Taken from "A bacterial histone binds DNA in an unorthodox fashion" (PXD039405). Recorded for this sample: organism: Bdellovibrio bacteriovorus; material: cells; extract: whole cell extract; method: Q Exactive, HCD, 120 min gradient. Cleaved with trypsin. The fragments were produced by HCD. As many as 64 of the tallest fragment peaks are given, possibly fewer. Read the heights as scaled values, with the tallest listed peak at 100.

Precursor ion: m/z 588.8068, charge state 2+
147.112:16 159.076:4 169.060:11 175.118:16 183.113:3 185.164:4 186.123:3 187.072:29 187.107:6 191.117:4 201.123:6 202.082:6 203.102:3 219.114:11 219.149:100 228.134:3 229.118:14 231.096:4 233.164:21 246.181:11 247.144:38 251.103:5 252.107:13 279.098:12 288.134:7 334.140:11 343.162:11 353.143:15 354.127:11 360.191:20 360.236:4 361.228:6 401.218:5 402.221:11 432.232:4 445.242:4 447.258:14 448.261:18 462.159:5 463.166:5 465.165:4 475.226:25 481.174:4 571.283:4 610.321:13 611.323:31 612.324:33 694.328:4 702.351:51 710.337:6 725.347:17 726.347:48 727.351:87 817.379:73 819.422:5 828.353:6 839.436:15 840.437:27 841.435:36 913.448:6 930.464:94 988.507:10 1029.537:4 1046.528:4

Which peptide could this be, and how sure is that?
FVIDNIDNAR - 99%

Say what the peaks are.
175.118 y1 +R | 475.226 y4 +DNA | 702.351 y6 +NI | 817.379 y7 +D | 930.464 y8 +I | 1029.537 y9 +V | 247.144 b2 +FV | 571.283 b5-H2O | 913.448 b8-H2O | 219.149 a2 | 343.162 int. IDN

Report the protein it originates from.
Uncharacterized protein (B9G79_02270, A0A1Z3N4S6, Bdellovibrio bacteriovorus), residues 174 to 183.

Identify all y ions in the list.
y1, y4, y6, y7, y8 and y9.

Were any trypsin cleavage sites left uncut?
Zero missed sites.